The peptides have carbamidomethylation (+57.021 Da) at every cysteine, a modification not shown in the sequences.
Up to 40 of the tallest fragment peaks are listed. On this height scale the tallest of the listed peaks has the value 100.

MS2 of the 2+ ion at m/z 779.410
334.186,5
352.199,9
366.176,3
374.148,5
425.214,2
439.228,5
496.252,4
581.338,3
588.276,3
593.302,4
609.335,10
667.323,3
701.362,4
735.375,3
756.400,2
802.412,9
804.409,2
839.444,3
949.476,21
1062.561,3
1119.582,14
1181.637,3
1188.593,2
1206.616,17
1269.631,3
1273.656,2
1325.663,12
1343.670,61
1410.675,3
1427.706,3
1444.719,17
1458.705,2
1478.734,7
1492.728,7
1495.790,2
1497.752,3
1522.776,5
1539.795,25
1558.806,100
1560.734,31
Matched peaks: 1343.670 y11 | 949.476 y7 | 1206.616 y10 | 1444.719 y12 | 1119.582 y9 | 1325.663 y11-H2O | 609.335 b6 | 352.199 b3 | 802.412 y6 | 334.186 b3-H2O | 439.228 b4 | 701.362 y5 | 496.252 b5 | 1062.561 y8 | 1427.706 y12-NH3 | 839.444 b8-H2O | 581.338 a6 | 588.276 y4 | 1188.593 y10-H2O | 425.214 y3 | 756.400 b7
Best match: LTHSGIFTLYSYR [99%]
Modified residues: none | Chemical formula: C73H108N18O20 | Cleavages seen: 10 of 12 | Neutral mass: 1556.805 Da

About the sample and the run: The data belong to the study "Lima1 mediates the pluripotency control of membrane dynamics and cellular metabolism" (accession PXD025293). This one is from Mus musculus. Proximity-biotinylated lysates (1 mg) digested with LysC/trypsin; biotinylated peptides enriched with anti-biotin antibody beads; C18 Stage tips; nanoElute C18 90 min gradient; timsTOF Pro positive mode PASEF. Sample details: treatment: proximity-dependent biotinylation of Lima1 interactors; extract: anti-biotin antibody enrichment of biotinylated peptides. The sample was digested using trypsin. Acquisition instrument: timsTOF Pro. Note that fragments of known charge are reported as if singly charged.